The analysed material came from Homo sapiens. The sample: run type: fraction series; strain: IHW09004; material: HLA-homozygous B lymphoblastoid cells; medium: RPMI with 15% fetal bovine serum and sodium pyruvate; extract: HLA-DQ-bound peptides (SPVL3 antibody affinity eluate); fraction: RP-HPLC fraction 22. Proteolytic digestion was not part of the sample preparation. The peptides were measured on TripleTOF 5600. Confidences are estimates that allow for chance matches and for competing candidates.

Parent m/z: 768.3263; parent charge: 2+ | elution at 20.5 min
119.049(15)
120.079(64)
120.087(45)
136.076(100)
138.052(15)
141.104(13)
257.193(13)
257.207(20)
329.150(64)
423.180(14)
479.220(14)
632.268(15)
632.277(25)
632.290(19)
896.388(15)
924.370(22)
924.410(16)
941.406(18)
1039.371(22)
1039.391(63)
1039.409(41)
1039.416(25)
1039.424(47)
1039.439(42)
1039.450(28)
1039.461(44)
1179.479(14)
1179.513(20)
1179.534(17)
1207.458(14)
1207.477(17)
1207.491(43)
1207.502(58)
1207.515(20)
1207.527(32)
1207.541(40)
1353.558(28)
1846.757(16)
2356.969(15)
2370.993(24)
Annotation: imm F = 120.079 | imm Y = 136.076 | y2 = 329.150 | b5 = 632.277 | a7 = 896.388 | b7 = 924.370 | b8 = 1039.409 | b10 = 1207.502
Ranked matches: {"SWRSDYEDPAFY": "strong, 90%"}
Calculated mass: 1534.6365 Da
Precursor error: +1.0 ppm
Share of listed intensity explained: 33%
Bond coverage: 4 of 11
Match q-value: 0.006
Order not fixed by the main ion series: S1-D5, Y6-E7, P9-A10, F11-Y12